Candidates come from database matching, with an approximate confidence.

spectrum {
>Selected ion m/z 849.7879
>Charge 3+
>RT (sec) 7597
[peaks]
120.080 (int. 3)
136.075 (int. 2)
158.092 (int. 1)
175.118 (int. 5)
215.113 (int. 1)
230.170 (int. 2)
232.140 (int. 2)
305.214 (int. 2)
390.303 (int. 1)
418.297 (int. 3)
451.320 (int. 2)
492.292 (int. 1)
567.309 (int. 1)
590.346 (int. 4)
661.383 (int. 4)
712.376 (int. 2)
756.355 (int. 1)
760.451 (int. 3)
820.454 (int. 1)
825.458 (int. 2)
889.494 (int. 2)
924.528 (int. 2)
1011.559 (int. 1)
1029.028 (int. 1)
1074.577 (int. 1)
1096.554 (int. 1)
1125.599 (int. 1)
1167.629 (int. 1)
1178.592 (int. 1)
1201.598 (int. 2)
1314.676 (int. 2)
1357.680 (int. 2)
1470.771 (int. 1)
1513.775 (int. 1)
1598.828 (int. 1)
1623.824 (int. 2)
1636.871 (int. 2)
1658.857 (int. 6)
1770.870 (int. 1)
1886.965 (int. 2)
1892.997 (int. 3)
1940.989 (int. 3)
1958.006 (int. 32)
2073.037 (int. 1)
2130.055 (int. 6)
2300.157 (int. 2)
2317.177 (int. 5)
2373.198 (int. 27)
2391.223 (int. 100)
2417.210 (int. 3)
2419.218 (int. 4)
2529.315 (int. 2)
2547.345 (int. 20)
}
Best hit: [TMTpro]-LGDAVEQGVINNSVLGYFIGR + a sodium ion in place of a proton (+21.982 Da) (site open) (prob. 0.90)
From protein: Glycine--tRNA ligase (Gars1, Q9CZD3)
Position in protein: 382-402
Protein's organism: Mus musculus
Annotation: 120.080 is immonium F | 136.075 is immonium Y | 158.092 is y1-NH3 | 175.118 is y1 | 215.113 is y2-NH3 | 232.140 is y2 | 305.214 is whole tag | 390.303 is a1 | 418.297 is b1 | 492.292 is y4 | 590.346 is b3 | 661.383 is b4 | 712.376 is y6 | 760.451 is b5 | 825.458 is y7 | 924.528 is y8 | 1011.559 is y9 | 1096.554 is b8 | 1125.599 is y10 | 1178.592 is b9-NH3 | 1623.824 is b13 | 1636.871 is y15 | 1770.870 is y16-NH3 | 1886.965 is y17 | 1892.997 is b16 | 1940.989 is y18-NH3 | 1958.006 is y18 | 2073.037 is y19 | 2130.055 is y20 | 2547.345 is prec

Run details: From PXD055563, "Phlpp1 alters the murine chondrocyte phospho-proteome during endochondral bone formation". The analysed material came from Mus musculus. Recorded for this sample: material: chondrocytes; extract: total protein (unenriched); fraction: 03. The protease here was trypsin. The peptides were measured on Orbitrap Fusion Lumos.